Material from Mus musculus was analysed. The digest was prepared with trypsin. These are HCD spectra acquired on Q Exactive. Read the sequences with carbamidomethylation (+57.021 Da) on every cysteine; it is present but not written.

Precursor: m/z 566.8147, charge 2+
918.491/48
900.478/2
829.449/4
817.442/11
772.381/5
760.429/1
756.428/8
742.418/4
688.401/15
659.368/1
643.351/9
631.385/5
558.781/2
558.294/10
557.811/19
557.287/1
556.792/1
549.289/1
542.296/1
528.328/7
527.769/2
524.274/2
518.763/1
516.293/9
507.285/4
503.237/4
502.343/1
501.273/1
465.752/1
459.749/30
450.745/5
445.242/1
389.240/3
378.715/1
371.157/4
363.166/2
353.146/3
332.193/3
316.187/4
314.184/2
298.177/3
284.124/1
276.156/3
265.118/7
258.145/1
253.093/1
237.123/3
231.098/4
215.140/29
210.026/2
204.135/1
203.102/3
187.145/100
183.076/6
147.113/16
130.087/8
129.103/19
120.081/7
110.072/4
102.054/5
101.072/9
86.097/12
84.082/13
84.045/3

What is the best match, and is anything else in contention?
TLTEGNKLEK (99%)

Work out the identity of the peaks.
{"Imm-E-H2O": 84.045, "Imm-K-NH3": 84.082, "Imm-L/I": 86.097, "Imm-E": 102.054, "y1-H2O": 129.103, "y1-NH3": 130.087, "y1": 147.113, "a2": 187.145, "int TE-CO": 203.102, "b2": 215.140, "int TE": 231.098, "y2-H2O": 258.145, "y2": 276.156, "b3-H2O": 298.177, "b3": 316.187, "y3": 389.240, "y8-H2O^2": 450.745, "y8^2": 459.749, "y9-H2O^2": 507.285, "y9^2": 516.293, "prec-H2O^2": 557.811, "y5": 631.385, "y6": 688.401, "y7": 817.442, "y8-H2O": 900.478, "y8": 918.491}